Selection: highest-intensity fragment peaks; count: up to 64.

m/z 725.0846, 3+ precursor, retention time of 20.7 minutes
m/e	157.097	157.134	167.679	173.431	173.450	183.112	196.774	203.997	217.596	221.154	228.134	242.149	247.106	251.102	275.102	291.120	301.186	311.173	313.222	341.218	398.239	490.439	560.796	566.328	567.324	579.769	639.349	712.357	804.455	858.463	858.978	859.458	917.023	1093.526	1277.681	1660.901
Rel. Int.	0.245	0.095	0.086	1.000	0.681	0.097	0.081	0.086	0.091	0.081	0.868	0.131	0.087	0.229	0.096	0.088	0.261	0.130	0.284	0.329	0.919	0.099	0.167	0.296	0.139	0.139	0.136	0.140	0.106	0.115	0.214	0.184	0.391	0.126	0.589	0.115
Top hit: VGAIVQTVKPEQTQKPAPPGK
Chance of being right: 0.90
Mods: none
Chemical formula: C97H165N27O29
Precursor error: +2.4 ppm
From protein: Transglutaminase-like domain-containing protein (CD630_30430, Q184N0)
Location: 193-213
Taxon: Clostridioides difficile
Fragment matches:
398.239: y4
228.134: b3
1277.681: y12
341.218: b4
566.328: y6
313.222: a4
301.186: y3
157.097: b2
712.357: PEQTQK internal
639.349: y12^2
242.149: GAI internal
804.455: b15^2

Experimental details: The analysed material came from Clostridioides difficile 630. Conditions of this sample: strain: 630; material: cell lysate; extract: RNA-bait pull-down eluate (streptavidin beads). Proteolytic enzyme: trypsin. Mass spectrometer: Orbitrap Fusion. Fragmentation method: HCD.